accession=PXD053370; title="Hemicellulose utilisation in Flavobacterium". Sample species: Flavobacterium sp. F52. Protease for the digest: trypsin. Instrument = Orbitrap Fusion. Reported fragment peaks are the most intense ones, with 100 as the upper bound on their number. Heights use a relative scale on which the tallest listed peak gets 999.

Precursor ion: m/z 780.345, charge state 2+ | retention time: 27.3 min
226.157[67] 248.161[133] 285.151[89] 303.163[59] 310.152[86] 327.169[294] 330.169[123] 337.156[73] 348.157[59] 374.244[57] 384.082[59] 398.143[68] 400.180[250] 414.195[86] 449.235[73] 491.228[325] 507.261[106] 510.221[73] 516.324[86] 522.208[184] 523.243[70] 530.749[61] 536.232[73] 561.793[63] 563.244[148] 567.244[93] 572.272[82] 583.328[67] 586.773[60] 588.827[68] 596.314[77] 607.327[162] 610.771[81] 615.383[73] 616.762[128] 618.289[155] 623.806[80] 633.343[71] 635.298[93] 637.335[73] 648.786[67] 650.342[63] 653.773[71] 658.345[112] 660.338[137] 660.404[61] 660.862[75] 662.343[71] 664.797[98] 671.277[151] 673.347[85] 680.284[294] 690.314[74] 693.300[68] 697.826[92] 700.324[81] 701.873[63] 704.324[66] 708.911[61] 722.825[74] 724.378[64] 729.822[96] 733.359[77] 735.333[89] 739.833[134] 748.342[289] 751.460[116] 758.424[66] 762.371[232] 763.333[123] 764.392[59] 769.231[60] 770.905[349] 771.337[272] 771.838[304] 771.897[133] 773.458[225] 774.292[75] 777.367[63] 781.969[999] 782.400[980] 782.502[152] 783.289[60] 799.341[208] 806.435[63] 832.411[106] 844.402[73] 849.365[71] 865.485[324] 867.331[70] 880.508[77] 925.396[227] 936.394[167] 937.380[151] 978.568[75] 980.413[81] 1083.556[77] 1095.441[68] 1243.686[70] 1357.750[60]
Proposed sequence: TVEFFHTMGM[+15.9949]DTK
Confidence in the match: probable, 95%
Matched intensity: 17%
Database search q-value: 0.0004
Precursor neutral mass: 1558.675 Da
What each peak is:
248.161,y2
330.169,b3
510.221,y4
567.244,y5
671.277,y11-H2O²⁺
680.284,y11²⁺
697.826,y12-CH4SO²⁺
729.822,y12²⁺
735.333,y7-CH4SO
771.337,precursor-H2O²⁺
771.838,precursor-NH3²⁺
799.341,y7
844.402,b7-H2O
936.394,y8